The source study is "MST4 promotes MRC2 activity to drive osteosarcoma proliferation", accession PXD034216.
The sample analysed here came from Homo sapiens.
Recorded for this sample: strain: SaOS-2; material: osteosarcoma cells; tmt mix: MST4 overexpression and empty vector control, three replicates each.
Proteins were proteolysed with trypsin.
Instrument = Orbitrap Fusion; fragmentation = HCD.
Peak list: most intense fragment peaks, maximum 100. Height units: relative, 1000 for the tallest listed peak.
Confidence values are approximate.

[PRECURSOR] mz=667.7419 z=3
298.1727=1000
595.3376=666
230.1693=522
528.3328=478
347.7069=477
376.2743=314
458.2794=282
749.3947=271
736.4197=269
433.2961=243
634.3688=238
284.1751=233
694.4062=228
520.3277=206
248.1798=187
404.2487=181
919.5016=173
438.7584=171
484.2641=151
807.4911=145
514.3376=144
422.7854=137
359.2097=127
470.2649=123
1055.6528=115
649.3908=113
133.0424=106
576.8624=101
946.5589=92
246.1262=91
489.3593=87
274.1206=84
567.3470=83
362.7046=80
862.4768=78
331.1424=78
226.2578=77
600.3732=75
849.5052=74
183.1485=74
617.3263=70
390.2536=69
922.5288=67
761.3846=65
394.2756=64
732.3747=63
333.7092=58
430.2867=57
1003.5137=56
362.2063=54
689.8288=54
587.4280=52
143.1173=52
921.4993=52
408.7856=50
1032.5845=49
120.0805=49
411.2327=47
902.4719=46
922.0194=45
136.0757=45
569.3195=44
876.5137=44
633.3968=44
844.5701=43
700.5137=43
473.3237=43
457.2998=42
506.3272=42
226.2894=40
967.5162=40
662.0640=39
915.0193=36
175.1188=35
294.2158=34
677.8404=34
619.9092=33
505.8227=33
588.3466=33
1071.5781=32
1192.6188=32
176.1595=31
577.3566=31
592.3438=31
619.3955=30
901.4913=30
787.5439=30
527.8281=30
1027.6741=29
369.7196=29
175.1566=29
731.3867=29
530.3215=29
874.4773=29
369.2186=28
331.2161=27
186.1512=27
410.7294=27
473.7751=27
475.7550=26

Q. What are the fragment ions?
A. 133.0424 -> imm C(cam) | 230.1693 -> intact tag | 294.2158 -> b1²⁺ | 376.2743 -> y1 | 394.2756 -> b3²⁺ | 422.7854 -> b4²⁺ | 473.7751 -> y6²⁺ | 489.3593 -> y2 | 528.3328 -> b6²⁺ | 576.8624 -> b7²⁺ | 587.4280 -> b1 | 633.3968 -> b8²⁺ | 649.3908 -> y3 | 662.0640 -> parent-NH3³⁺ | 700.5137 -> b2 | 736.4197 -> y4 | 787.5439 -> b3 | 844.5701 -> b4 | 849.5052 -> y5 | 946.5589 -> y6 | 1055.6528 -> b6

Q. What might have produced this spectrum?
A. [TMT6plex]-K[TMT6plex]ISGPNPLSC[Carbamidomethyl]LK[TMT6plex] [firm, 99%]

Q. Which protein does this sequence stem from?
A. rRNA-processing protein UTP23 homolog (UTP23, Q9BRU9), residues 198 to 209.

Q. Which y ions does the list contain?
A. y1, y2, y3, y4, y5 and y6.

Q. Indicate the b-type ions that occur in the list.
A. b1, b2, b3, b4, b6, b7 and b8.